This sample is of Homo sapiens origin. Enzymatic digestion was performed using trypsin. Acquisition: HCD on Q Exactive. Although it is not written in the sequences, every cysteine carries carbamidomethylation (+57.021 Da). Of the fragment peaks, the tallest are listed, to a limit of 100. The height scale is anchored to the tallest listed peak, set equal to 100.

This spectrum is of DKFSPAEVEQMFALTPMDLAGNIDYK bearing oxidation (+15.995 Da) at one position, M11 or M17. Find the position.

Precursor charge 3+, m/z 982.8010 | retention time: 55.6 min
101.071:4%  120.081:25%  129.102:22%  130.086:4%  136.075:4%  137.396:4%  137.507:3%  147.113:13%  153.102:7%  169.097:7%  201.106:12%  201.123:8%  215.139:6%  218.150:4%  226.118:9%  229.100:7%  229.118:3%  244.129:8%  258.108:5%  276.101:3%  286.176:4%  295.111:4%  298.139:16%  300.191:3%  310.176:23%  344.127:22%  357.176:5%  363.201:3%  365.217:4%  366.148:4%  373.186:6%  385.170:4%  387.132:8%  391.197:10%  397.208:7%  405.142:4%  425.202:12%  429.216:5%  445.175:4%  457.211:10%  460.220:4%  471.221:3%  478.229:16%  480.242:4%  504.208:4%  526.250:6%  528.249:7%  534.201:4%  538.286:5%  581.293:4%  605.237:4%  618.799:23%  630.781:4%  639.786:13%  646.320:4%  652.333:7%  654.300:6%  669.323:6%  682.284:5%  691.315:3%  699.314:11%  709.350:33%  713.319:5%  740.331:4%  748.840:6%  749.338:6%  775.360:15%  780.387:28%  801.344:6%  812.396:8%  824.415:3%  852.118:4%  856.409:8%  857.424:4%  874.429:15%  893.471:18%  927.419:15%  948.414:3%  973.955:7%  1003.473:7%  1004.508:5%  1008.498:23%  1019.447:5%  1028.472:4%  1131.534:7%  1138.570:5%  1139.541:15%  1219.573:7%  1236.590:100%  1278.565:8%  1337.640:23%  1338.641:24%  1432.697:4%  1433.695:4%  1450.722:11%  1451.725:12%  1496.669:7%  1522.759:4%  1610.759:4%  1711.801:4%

y11 2+ at 618.799, y11 at 1236.590 and y12 at 1337.640 can be matched with the modification on M11, but not with it on M17. Site assignment: M11 (DKFSPAEVEQM[Oxidation]FALTPMDLAGNIDYK).

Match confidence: 0.99
Matched peaks:
* 101.07 = imm. Q
* 120.08 = imm. F
* 129.10 = y1-H2O
* 130.09 = y1-NH3
* 136.08 = imm. Y
* 147.11 = y1
* 169.10 = PA internal
* 201.11 = PM-CO internal
* 201.12 = EV-CO internal
* 215.14 = LT internal
* 226.12 = b2-H2O
* 229.10 = PM internal
* 229.12 = EV internal
* 244.13 = b2
* 258.11 = EQ internal
* 276.10 = QM[Oxidation] internal
* 286.18 = ALT internal
* 295.11 = M[Oxidation]F internal
* 298.14 = PAE internal
* 310.18 = y2
* 344.13 = PMD internal
* 357.18 = VEQ internal
* 363.20 = a3
* 366.15 = M[Oxidation]FA internal
* 373.19 = b3-H2O
* 385.17 = SPAE internal
* 387.13 = EQM[Oxidation]-H2O internal
* 391.20 = b3
* 397.21 = PAEV internal
* 405.14 = EQM[Oxidation] internal
* 425.20 = y3
* 445.18 = TPMD internal
* 457.21 = PMDL internal
* 460.22 = b4-H2O
* 478.23 = b4
* 504.21 = VEQM[Oxidation] internal
* 526.25 = PAEVE internal
* 528.25 = PMDLA internal
* 538.29 = y4
* 618.80 = y11 2+
* 630.78 = b11-H2O 2+
* 639.79 = b11 2+
* 646.32 = b6
* 652.33 = y5
* 669.32 = y12 2+
* 709.35 = y6
* 713.32 = b12 2+
* 740.33 = b13-NH3 2+
* 748.84 = b13 2+
* 749.34 = b13 2+ iso1
* 775.36 = b7
* 780.39 = y7
* 874.43 = b8
* 893.47 = y8
* 1003.47 = b9
* 1008.50 = y9
* 1028.47 = y18-NH3 2+
* 1131.53 = b10
* 1139.54 = y10
* 1219.57 = y11-NH3
* 1236.59 = y11
* 1278.57 = b11
* 1337.64 = y12
* 1338.64 = y12 iso1
* 1433.70 = y13-NH3
* 1450.72 = y13
* 1451.73 = y13 iso1
* 1496.67 = b13